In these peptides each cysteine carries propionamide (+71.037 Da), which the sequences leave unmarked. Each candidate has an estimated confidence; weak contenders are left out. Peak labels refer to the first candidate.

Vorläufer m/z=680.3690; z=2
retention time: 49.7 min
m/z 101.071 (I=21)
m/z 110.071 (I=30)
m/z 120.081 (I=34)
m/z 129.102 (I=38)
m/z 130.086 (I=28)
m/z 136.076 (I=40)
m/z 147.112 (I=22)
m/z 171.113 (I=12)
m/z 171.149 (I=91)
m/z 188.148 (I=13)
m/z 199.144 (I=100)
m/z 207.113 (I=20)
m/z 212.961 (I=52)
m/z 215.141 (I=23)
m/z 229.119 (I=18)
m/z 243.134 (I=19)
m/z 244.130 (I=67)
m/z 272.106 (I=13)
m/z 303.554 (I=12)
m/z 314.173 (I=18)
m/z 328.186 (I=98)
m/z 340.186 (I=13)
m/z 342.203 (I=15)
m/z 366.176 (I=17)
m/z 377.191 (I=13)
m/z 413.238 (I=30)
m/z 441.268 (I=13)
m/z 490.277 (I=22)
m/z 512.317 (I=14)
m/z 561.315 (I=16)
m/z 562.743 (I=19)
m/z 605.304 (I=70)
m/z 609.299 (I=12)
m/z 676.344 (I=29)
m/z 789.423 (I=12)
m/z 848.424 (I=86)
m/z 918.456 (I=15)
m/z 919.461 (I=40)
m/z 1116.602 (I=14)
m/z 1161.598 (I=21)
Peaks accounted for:
ion	m/z
y2 +PQ	244.130
y5 +HLD	609.299
y8 +PAA	848.424
y9 +A	919.461
y11 +EI	1161.598
b2 +VV	199.144
b3 +E	328.186
b4 +I	441.268
b11	1116.602
a2	171.149
internal-EI-CO	215.141
internal-VE	229.119
internal-EI	243.134
internal-EIA	314.173
internal-VEI	342.203
internal-HLD	366.176
internal-PAAH	377.191
internal-VEIA	413.238
internal-PAAHL	490.277
internal-PAAHLD	605.304
immonium Q	101.071
immonium H	110.071
Candidate peptides:
* VVEIAPAAHLDPQ	99%
Mods: none
Formula: C61H98N16O19
Error: +3.0 ppm
From protein: Pyruvate carboxylase, mitochondrial (PC, Q29RK2)
Taxon: Bos taurus
Measured neutral mass: 1358.723 Da

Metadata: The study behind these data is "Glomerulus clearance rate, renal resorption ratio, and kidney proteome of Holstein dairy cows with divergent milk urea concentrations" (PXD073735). Sample organism: Bos taurus. The protease used was trypsin. The instrument in this experiment was Q Exactive HF.